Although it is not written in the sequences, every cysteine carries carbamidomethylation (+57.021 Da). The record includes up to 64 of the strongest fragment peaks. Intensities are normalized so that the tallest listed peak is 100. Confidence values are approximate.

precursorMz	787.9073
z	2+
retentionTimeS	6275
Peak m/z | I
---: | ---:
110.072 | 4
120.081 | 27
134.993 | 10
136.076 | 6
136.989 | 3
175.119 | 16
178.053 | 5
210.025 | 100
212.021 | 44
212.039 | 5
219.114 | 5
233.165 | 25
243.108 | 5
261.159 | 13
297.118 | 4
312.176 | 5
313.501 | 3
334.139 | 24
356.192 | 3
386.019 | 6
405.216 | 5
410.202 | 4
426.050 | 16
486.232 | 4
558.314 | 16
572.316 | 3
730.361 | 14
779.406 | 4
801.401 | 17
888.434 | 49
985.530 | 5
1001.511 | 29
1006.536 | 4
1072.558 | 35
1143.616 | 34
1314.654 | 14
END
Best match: FLGNAALSAGDFVHR - secure
Modifications: none; Monoisotopic mass: 1573.8001 Da; Intensity explained: 49%; Bond coverage: 9 of 14; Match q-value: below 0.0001; Observed mass: 1573.800 Da; Residues the ladder does not order: F1-L2, G3-A5, G10-D11, F12-V13
Peaks accounted for: 175.12 = y1, 312.18 = y2, 558.31 = y4, 730.36 = y6, 801.40 = y7, 888.43 = y8, 1001.51 = y9, 1072.56 = y10, 1314.65 = y13, 261.16 = b2, 486.23 = b5-NH3, 233.17 = a2, 243.11 = internal-GNA, 356.19 = internal-LGNA, 110.07 = immonium H, 120.08 = immonium F

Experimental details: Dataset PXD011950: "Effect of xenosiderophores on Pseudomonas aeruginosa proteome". Sample origin: Pseudomonas aeruginosa PAO1. The sample was digested using trypsin. MS/MS acquired on Q Exactive.